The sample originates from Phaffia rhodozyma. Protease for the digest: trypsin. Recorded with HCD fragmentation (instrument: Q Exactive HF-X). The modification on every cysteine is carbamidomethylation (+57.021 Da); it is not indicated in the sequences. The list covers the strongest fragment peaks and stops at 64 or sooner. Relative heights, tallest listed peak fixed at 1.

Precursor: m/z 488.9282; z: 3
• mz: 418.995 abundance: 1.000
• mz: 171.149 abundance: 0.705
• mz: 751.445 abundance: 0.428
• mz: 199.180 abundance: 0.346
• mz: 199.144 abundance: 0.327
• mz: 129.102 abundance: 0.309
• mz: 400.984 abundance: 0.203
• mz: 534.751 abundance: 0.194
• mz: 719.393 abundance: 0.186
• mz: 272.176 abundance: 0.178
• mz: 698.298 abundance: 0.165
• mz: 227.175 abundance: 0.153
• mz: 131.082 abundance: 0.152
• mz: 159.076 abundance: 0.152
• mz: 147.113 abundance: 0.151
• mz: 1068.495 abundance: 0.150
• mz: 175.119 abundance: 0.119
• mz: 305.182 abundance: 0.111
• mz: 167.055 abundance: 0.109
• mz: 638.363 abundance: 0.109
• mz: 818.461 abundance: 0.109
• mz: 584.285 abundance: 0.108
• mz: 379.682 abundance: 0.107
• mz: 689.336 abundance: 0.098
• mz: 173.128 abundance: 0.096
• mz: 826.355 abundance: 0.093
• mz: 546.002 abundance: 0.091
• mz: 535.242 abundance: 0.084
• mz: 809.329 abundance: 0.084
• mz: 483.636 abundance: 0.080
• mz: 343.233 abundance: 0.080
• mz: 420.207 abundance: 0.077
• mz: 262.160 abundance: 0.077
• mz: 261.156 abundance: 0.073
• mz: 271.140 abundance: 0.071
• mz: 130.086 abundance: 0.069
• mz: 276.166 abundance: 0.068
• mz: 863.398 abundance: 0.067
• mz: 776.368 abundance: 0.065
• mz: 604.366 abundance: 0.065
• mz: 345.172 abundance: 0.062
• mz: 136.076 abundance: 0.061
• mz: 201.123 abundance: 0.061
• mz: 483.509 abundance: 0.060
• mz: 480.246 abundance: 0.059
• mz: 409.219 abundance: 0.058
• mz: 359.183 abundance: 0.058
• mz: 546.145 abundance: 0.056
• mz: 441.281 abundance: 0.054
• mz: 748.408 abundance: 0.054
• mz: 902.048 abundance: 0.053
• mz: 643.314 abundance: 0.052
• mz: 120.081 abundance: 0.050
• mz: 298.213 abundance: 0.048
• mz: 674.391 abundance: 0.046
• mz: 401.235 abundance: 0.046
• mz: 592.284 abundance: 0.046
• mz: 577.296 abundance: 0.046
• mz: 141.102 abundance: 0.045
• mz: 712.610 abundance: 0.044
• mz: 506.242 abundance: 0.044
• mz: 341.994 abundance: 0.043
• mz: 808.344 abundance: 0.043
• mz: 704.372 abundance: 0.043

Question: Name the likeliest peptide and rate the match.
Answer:
1. VVVVK(+114.04)QYDDGTK (secure)

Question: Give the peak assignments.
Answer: y1-H2O 129.102; y1-NH3 130.086; immonium Y 136.076; y1 147.113; a2 171.149; b2 199.144; b3 298.213; y3 305.182; y4 420.207; int. VVK(+114.04) 441.281; y8²⁺ 534.751; y9²⁺ 584.285; y6 698.298; y7-H2O 808.344; y7-NH3 809.329; y7 826.355; y8 1068.495